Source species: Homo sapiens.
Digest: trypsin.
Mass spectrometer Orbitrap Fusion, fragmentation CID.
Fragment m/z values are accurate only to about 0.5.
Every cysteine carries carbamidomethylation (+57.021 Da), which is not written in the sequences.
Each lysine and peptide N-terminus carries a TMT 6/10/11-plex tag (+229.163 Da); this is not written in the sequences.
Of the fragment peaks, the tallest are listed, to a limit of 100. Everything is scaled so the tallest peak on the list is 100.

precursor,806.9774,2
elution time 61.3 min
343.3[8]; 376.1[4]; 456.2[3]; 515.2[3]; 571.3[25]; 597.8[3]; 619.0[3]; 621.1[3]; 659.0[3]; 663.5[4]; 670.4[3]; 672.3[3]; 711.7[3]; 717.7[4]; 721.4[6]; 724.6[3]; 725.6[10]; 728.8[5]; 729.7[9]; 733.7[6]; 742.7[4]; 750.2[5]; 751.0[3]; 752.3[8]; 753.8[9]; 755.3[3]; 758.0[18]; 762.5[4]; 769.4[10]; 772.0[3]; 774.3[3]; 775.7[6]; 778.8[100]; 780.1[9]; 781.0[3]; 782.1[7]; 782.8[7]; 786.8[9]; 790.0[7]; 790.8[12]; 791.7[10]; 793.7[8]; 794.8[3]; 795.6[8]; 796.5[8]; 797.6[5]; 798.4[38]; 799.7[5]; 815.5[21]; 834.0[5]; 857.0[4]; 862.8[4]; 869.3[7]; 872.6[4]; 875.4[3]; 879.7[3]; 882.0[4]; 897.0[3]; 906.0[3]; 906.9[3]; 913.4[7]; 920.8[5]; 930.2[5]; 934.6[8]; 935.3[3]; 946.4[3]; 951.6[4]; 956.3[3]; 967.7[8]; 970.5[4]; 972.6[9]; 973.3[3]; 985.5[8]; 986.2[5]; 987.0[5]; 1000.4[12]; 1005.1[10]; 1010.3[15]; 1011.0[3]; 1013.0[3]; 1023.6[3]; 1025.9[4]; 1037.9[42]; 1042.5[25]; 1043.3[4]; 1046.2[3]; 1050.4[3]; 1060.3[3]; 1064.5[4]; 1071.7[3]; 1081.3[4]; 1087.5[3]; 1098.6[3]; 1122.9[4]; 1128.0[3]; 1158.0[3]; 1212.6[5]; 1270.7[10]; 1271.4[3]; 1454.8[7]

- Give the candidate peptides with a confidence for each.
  {"IIDEDGLLNLIR": 0.99}

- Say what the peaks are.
  - y4, 515.2
- y7, 798.4
- y8, 913.4
- y9, 1042.5
- y11, 1270.7
- b1, 343.3
- b2, 456.2
- b3, 571.3
- b5, 815.5
- b7, 985.5
- b8, 1098.6
- b9, 1212.6
- a4, 672.3